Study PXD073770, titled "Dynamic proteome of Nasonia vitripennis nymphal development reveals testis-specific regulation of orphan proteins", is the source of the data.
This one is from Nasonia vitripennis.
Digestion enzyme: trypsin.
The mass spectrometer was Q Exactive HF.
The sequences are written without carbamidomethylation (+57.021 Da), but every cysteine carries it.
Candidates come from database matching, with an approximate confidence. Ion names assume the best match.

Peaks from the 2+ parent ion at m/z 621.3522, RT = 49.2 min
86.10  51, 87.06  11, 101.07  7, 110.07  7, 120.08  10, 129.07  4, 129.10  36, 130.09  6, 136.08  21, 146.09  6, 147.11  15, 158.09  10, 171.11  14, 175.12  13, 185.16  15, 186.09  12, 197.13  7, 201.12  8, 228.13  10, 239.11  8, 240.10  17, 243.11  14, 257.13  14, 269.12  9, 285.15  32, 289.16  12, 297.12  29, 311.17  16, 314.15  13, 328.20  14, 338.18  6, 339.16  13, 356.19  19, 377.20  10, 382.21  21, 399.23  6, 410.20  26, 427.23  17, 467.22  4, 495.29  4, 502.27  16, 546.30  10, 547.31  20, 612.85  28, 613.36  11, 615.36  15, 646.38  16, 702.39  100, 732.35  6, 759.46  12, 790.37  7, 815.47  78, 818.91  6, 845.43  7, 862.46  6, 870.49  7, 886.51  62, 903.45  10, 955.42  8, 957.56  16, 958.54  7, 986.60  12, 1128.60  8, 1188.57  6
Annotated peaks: {"Imm-L/I": 86.10, "Imm-N": 87.06, "y1-NH3": 158.09, "b2": 171.11, "y1": 175.12, "int(NA)": 186.09, "int(IS)": 201.12, "int(LN)": 228.13, "int(GNA)": 243.11, "b3": 285.15, "y2": 289.16, "int(GNAA)": 314.15, "a4": 328.20, "b4-H2O": 338.18, "b4-NH3": 339.16, "b4": 356.19, "y7-H2O(2+)": 399.23, "b5-NH3": 410.20, "b5": 427.23, "y4": 502.27, "y5": 615.36, "y6": 702.39, "y7": 815.47, "y8": 886.51, "y11": 1128.60}
Peptide call: LGNAAISLNVNR
Match confidence: very strong
Intensity explained: 56% | Organism: Nasonia vitripennis | Measured neutral mass: 1240.690 Da | Residues whose order the peaks leave open: N9-V10
Another precursor seems to contribute: QQVQIVGLTEK [z=2] - y1 147.11, b2 257.13, y3 377.20, y5 547.31, y6 646.38, y7 759.46